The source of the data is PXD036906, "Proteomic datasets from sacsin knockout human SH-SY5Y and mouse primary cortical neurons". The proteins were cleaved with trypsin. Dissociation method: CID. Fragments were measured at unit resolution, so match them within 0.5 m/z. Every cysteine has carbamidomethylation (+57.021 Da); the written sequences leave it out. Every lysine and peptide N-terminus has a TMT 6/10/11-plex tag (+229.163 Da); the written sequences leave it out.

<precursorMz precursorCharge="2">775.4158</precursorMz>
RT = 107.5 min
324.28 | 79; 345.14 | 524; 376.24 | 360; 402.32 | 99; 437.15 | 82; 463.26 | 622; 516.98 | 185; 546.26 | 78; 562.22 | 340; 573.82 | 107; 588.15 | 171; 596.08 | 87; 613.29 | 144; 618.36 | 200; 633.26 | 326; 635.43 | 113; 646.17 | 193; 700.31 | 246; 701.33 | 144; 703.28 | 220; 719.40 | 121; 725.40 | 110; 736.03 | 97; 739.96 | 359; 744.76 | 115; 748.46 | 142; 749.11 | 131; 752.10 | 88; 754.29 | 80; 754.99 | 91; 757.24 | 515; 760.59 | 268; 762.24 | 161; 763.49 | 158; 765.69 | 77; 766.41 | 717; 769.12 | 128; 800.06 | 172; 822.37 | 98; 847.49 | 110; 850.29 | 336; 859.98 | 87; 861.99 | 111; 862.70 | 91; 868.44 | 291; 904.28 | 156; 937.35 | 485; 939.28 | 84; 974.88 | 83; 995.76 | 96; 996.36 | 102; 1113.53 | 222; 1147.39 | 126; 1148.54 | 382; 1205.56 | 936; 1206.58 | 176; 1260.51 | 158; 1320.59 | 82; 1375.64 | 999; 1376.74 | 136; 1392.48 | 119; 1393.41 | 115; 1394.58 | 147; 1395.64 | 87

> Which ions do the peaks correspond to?
613.29 -> y5, 700.31 -> y6 +S, 847.49 -> y7 +F, 904.28 -> y8 +G, 1148.54 -> y10 +PF, 1205.56 -> y11 +G, 345.14 -> b1 +D, 646.17 -> b4 +GPF, 703.28 -> b5 +G, 850.29 -> b6 +F, 937.35 -> b7 +S, 1147.39 -> b9 +PL, 1260.51 -> b10 +I, 1375.64 -> b11 +D, 618.36 -> a4, 822.37 -> a6, 766.41 -> precursor-H2O(2+), 701.33 -> y6 isotope, 1206.58 -> y11 isotope, 1376.74 -> b11 isotope

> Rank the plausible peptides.
DGPFGFSPLIDR, probability 0.99

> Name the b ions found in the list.
b1, b4, b5, b6, b7, b9, b10 and b11.

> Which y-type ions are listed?
y5, y6, y7, y8, y10 and y11.

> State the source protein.
Neuropilin and tolloid-like protein 2 (Neto2, Q8BNJ6), residues 109 to 120.

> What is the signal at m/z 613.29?
For m/z 613.29, the assignment is y5: the last 5 residues (PLIDR), charge 1+.